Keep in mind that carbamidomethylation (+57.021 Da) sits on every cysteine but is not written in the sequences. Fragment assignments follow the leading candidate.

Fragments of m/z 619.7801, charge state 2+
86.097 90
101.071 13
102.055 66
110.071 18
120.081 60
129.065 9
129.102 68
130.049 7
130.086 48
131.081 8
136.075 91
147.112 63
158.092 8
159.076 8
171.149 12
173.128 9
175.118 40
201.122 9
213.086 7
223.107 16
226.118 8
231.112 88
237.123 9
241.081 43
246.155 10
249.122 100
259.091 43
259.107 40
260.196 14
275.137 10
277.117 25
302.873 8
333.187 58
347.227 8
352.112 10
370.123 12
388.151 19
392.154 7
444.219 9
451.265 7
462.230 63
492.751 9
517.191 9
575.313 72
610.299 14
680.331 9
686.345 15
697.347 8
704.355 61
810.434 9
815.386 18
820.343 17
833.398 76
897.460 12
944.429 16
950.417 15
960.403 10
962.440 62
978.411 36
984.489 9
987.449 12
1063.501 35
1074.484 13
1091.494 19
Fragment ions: y1 (175.118) | y2 (246.155) | y3 (333.187) | y4 (462.230) | y5 (575.313) | y6 (704.355) | y7 (833.398) | y8 (962.440) | b2 (277.117) | y1-NH3 (158.092) | y4-H2O (444.219) | y6-H2O (686.345) | y7-H2O (815.386) | y8-H2O (944.429) | y9-H2O (1091.494) | b2-H2O (259.107) | b3-H2O (388.151) | b4-H2O (517.191) | a1 (102.055) | a2 (249.122) | internal-SA-CO (131.081) | internal-SA (159.076) | internal-Q[Deamidated]E-H2O (241.081) | internal-Q[Deamidated]E (259.091) | imm. L/I (86.097) | imm. F (120.081)
First choice: EFQ[Deamidated]EQ[Deamidated]LESAR
Assignment confidence: 99%
Elemental formula: C52H79N13O22
Monoisotopic mass: 1237.5463 Da
Mass error: -0.5 ppm
Backbone bonds with an ion: 8 of 9
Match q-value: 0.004
Protein's organism: Mus musculus
Order not fixed by the main ion series: E1-F2

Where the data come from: The specimen is from Mus musculus. Sample details: genotype: wild type; treatment: anti-MCCA antibody pull-down. Protease: trypsin. Acquisition details: instrument Q Exactive, fragmentation HCD.